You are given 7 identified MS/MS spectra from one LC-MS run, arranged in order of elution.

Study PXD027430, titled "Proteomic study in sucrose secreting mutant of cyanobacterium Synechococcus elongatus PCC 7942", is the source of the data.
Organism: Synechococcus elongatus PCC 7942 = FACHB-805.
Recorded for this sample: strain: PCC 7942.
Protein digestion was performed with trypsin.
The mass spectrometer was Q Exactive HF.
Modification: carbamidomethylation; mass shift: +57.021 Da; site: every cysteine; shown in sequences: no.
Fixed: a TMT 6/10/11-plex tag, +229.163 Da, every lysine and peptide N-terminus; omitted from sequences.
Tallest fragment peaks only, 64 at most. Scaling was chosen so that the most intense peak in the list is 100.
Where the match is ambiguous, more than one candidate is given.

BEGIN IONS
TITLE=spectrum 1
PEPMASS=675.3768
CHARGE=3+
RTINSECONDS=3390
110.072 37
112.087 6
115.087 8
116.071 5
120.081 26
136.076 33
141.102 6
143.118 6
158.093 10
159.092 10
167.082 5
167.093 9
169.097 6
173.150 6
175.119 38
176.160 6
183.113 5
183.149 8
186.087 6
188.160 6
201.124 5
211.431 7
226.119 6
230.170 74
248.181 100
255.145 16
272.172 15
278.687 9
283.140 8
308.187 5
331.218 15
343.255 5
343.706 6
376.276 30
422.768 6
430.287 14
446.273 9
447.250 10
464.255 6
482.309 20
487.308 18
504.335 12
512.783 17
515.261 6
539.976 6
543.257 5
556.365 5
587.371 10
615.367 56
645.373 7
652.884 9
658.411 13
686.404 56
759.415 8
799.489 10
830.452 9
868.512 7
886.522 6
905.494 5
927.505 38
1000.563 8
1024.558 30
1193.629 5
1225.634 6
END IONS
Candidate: TVGQALSNPPANYPLPR, 0.99
Calculated monoisotopic mass: 2023.1054 Da
Matched intensity: 61%
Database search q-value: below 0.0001
Order taken from the database: P14-L15
Identified fragments: 230.170 (tag ion); 686.404 (b5); 615.367 (b4); 175.119 (y1); 927.505 (y8); 136.076 (imm. Y); 1024.558 (y9); 482.309 (y4); 487.308 (b3); 512.783 (y9^2+); 255.145 (y2-NH3); 331.218 (b1); 272.172 (y2); 430.287 (b2); 658.411 (a5); 158.093 (y1-NH3); 799.489 (b6); 587.371 (a4); 830.452 (y7); 1000.563 (b8); 283.140 (internal-PAN); 759.415 (y6); 645.373 (y5); 868.512 (b7-H2O); 141.102 (internal-PA-CO); 1225.634 (y11); 186.087 (internal-GQ); 464.255 (y8^2+); 112.087 (imm. R-NH3); 169.097 (internal-PA); 886.522 (b7); 543.257 (internal-PPANY); 183.113 (internal-LS-H2O); 201.124 (internal-LS)

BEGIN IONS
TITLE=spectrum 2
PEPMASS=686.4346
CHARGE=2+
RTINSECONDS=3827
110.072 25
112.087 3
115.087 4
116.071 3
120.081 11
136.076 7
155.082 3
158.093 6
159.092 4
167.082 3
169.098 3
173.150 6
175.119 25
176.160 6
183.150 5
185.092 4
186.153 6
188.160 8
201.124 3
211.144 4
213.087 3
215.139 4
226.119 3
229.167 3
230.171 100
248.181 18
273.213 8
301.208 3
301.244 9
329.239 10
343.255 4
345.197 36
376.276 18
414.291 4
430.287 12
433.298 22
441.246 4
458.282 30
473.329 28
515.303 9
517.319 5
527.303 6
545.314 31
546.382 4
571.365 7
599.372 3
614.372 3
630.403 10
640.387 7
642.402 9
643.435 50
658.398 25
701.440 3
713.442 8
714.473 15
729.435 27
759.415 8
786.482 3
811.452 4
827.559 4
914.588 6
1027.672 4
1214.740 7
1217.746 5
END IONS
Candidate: DLSLAPLGK, 0.99
Calculated monoisotopic mass: 1370.8539 Da
Matched intensity: 60%
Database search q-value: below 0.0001
Order taken from the database: none
Identified fragments: 230.171 (tag ion); 643.435 (y4); 345.197 (b1); 545.314 (b3); 458.282 (b2); 729.435 (b5); 658.398 (b4); 433.298 (y2); 376.276 (y1); 714.473 (y5); 430.287 (a2); 630.403 (a4); 640.387 (b4-H2O); 527.303 (b3-H2O); 914.588 (y7); 183.150 (internal-PL-CO); 517.319 (a3); 546.382 (y3); 211.144 (internal-PL); 827.559 (y6); 1027.672 (y8); 701.440 (a5); 201.124 (internal-LS); 169.098 (internal-AP)

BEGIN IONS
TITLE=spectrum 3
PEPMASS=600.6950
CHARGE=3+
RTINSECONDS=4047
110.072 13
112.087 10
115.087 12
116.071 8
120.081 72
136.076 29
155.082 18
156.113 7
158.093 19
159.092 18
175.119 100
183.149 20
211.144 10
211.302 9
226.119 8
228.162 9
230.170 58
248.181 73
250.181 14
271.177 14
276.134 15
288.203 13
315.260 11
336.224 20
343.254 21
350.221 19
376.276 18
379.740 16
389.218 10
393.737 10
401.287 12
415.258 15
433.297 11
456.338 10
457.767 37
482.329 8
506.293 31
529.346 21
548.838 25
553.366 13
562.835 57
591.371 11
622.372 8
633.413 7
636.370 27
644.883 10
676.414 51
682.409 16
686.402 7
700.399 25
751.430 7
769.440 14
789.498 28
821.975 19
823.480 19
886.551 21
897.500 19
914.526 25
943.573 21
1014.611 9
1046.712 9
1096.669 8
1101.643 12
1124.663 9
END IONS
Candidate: IRAESAGPLFQLLR, 0.99
Calculated monoisotopic mass: 1799.0620 Da
Matched intensity: 70%
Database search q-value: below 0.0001
Order taken from the database: A3-E4
Identified fragments: 175.119 (y1); 120.081 (imm. F); 230.170 (tag ion); 562.835 (b9^2+); 676.414 (y5); 457.767 (b7^2+); 506.293 (b8^2+); 789.498 (y6); 636.370 (b10^2+); 700.399 (b11^2+); 914.526 (b7); 343.254 (b1); 529.346 (y4); 943.573 (y8); 886.551 (y7); 183.149 (internal-PL-CO); 897.500 (b7-NH3); 158.093 (y1-NH3); 350.221 (b4^2+); 155.082 (internal-GP); 682.409 (b4-NH3); 276.134 (internal-FQ); 271.177 (y2-NH3); 250.181 (b2^2+); 769.440 (b5-NH3); 553.366 (b3-NH3); 288.203 (y2); 1101.643 (y10); 401.287 (y3); 315.260 (a1); 211.144 (internal-PL); 393.737 (b5^2+); 112.087 (imm. R-NH3); 389.218 (internal-LFQ); 1014.611 (y9); 1124.663 (b9); 482.329 (b2-NH3); 226.119 (internal-AGP); 1096.669 (a9)

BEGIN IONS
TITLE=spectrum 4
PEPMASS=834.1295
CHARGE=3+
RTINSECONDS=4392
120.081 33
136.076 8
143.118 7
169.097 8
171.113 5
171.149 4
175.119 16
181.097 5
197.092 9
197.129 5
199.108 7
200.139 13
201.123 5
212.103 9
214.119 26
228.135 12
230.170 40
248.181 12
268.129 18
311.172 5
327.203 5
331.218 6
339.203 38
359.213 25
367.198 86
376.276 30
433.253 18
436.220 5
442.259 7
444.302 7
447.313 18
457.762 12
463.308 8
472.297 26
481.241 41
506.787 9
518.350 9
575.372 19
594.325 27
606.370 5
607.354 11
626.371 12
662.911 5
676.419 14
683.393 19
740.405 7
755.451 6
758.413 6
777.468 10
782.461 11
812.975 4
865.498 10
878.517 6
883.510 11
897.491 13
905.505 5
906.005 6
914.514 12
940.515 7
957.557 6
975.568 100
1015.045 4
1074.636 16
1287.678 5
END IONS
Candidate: EIPNVTFAADLSVPTINTGRR, 0.90
Calculated monoisotopic mass: 2499.3648 Da
Matched intensity: 28%
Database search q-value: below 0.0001
Order taken from the database: P3-N4, F7-D10, L11-V13, P14-G19
Identified fragments: 230.170 (tag ion); 120.081 (imm. F); 472.297 (b2); 359.213 (b1); 683.393 (b4); 175.119 (y1); 897.491 (y8-NH3); 457.762 (y8^2+); 914.514 (y8); 883.510 (b6); 607.354 (y11^2+); 782.461 (b5); 865.498 (b6-H2O); 444.302 (a2); 331.218 (y2); 311.172 (internal-PNV); 1287.678 (b10); 1015.045 (y19^2+)

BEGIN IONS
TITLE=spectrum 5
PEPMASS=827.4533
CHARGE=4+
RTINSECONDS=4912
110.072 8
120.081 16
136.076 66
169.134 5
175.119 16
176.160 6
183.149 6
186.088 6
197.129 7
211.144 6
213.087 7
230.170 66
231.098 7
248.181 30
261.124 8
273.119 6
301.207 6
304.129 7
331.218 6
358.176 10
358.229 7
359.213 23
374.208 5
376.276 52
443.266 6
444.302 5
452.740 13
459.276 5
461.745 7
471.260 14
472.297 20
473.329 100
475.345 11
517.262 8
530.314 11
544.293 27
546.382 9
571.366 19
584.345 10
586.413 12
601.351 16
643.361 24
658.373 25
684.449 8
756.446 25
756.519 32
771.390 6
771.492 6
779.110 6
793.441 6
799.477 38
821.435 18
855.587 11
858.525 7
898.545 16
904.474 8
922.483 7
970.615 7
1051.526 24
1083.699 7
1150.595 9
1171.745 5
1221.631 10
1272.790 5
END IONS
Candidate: QTAAGYTEVAPPYLINSASLTASGQLPK, 0.99
Calculated monoisotopic mass: 3305.7913 Da
Matched intensity: 51%
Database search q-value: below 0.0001
Order taken from the database: P11-A22, G24-Q25
Identified fragments: 473.329 (y2); 230.170 (tag ion); 136.076 (imm. Y); 376.276 (y1); 658.373 (b5); 1051.526 (b8); 821.435 (b6); 601.351 (b4); 471.260 (internal-PPYL); 586.413 (y3); 530.314 (b3); 1221.631 (b10); 584.345 (internal-PPYLI); 358.176 (internal-PPY); 1150.595 (b9); 904.474 (b7-H2O); 858.525 (y6); 358.229 (b1); 922.483 (b7); 771.492 (y5); 793.441 (a6); 273.119 (internal-NSA); 459.276 (b2); 374.208 (internal-PYL)
Likely also present: EIVIDVPLAVK, 2+, precursor 827.53. Ions: 472.297 (b2); 475.345 (y2); 546.382 (y3); 571.366 (b3); 684.449 (b4); 756.519 (y5); 799.477 (b5); 855.587 (y6); 898.545 (b6); 970.615 (y7); 1083.699 (y8)

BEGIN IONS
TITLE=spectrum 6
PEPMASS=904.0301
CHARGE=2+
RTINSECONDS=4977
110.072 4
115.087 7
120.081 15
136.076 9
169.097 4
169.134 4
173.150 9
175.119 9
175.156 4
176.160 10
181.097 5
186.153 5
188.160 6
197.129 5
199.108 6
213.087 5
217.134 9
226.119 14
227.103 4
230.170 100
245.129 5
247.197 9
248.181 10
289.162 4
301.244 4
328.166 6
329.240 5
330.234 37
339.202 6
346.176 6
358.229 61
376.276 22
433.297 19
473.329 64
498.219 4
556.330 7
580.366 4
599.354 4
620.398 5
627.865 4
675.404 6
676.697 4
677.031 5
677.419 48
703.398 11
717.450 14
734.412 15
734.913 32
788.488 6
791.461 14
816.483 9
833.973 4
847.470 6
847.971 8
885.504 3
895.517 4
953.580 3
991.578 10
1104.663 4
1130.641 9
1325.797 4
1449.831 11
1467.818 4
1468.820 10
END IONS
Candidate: QPTFLSLNPFGK, 0.99
Calculated monoisotopic mass: 1806.0446 Da
Matched intensity: 53%
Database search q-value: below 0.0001
Order taken from the database: P2-T3, S6-L7
Identified fragments: 230.170 (tag ion); 358.229 (b1); 677.419 (y4); 330.234 (a1); 376.276 (y1); 433.297 (y2); 120.081 (imm. F); 791.461 (y5); 1449.831 (y11); 703.398 (b4); 991.578 (y7); 816.483 (b5); 1130.641 (b8); 556.330 (b3); 675.404 (a4); 328.166 (internal-PTF-H2O); 346.176 (internal-PTF); 1104.663 (y8); 580.366 (y3); 895.517 (parent-NH3^2+); 885.504 (b6-H2O)
Likely also present: VGFRPALPEGVDPQLLAPFPK, 3+, precursor 902.86. Ions: 473.329 (y2); 620.398 (y3); 717.450 (y4); 788.488 (y5); 1467.818 (b12)

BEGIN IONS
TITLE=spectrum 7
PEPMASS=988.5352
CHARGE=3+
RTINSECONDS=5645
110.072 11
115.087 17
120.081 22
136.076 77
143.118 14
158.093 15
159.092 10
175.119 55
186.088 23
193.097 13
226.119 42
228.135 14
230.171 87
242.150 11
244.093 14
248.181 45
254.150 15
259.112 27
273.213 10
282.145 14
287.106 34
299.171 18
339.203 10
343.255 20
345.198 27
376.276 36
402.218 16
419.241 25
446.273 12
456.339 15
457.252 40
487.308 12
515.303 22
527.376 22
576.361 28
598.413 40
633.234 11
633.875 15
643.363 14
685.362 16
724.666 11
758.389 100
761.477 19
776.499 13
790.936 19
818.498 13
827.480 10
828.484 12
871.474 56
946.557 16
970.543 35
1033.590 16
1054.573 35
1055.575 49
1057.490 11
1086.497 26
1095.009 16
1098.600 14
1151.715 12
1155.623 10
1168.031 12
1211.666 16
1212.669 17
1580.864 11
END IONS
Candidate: DGLQDLVQGLDAGADDYLVKPFR, 0.99
Calculated monoisotopic mass: 2962.5806 Da
Matched intensity: 47%
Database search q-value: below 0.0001
Order taken from the database: L10-D11, A12-D15, Y17-V19, P21-F22
Identified fragments: 758.389 (b5); 230.171 (tag ion); 136.076 (imm. Y); 871.474 (b6); 175.119 (y1); 970.543 (b7); 576.361 (y7^2+); 345.198 (b1); 419.241 (y3); 515.303 (b3); 120.081 (imm. F); 790.936 (y12^2+); 299.171 (internal-GLQ); 402.218 (b2); 158.093 (y1-NH3); 633.875 (y8^2+); 244.093 (internal-DAG); 1098.600 (b8); 643.363 (b4); 776.499 (y4); 487.308 (a3); 1151.715 (y7); 1580.864 (y12); 1155.623 (b9)